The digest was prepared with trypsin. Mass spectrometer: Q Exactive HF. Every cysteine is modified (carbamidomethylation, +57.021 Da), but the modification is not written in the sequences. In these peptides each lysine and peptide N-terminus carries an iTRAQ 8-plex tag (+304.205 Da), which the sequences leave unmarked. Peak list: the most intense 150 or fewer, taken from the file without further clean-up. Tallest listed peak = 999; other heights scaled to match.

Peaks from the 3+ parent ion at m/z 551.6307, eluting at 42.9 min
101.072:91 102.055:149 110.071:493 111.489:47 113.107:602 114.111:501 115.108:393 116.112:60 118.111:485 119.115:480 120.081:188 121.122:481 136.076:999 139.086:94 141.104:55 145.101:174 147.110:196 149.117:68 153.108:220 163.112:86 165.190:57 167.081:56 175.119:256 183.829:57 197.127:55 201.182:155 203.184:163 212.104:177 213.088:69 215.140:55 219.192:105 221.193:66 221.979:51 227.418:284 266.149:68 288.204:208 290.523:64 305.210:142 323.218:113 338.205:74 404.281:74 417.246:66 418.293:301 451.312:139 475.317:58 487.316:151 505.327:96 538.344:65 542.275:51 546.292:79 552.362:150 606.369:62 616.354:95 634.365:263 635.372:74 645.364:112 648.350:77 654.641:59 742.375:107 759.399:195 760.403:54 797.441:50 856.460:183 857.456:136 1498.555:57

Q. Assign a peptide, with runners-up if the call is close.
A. LSEYPNVEELR - near certain, 99%

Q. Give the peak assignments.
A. 175.119: y1; 288.204: y2; 417.246: y3; 546.292: y4; 645.364: y5; 759.399: y6; 856.460: y7; 418.293: b1; 505.327: b2; 634.365: b3; 797.441: b4; 742.375: y6-NH3; 487.316: b2-H2O; 616.354: b3-H2O; 606.369: a3; 212.104: internal PN; 102.055: imm(E); 136.076: imm(Y); 113.107: reporter ion; 114.111: reporter ion; 115.108: reporter ion; 116.112: reporter ion; 118.111: reporter ion; 119.115: reporter ion; 121.122: reporter ion; 635.372: b3 isotope; 760.403: y6 isotope; 857.456: y7 isotope